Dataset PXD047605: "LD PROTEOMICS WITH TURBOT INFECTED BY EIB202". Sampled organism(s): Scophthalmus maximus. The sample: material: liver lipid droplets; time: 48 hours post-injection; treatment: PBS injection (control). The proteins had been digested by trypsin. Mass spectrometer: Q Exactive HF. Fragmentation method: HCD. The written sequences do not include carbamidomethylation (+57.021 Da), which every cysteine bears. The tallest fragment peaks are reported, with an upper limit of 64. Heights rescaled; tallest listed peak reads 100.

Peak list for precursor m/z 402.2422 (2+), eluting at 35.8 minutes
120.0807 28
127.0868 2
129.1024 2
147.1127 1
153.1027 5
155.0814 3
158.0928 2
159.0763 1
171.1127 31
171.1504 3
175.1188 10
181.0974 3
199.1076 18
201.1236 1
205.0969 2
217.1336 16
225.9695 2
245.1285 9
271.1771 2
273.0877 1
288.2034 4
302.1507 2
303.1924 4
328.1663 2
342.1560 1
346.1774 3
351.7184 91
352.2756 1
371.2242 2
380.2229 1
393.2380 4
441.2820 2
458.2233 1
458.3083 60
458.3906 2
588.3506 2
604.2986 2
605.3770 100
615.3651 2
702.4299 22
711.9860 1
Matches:
  TPFGLIR - probable, 95%
Modified residues: none
Formula: C38H62N10O9
Mass error: -0.3 ppm
Share of listed intensity explained: 92%
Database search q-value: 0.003
From protein: Essential MCU regulator, mitochondrial (smdt1b, A0A2U9BNR9)
Residues whose order the peaks leave open: G4-L5
Peak annotations: 605.3770 is y5 | 351.7184 is y6^2 | 458.3083 is y4 | 171.1127 is a2 | 120.0807 is immonium F | 702.4299 is y6 | 199.1076 is b2 | 217.1336 is int(PF-CO) | 175.1188 is y1 | 245.1285 is int(PF) | 288.2034 is y2 | 393.2380 is p-H2O^2 | 303.1924 is y5^2 | 346.1774 is b3 | 181.0974 is b2-H2O | 271.1771 is y2-NH3 | 328.1663 is b3-H2O | 205.0969 is int(FG) | 302.1507 is int(PFG) | 441.2820 is y4-NH3 | 158.0928 is y1-NH3 | 588.3506 is y5-NH3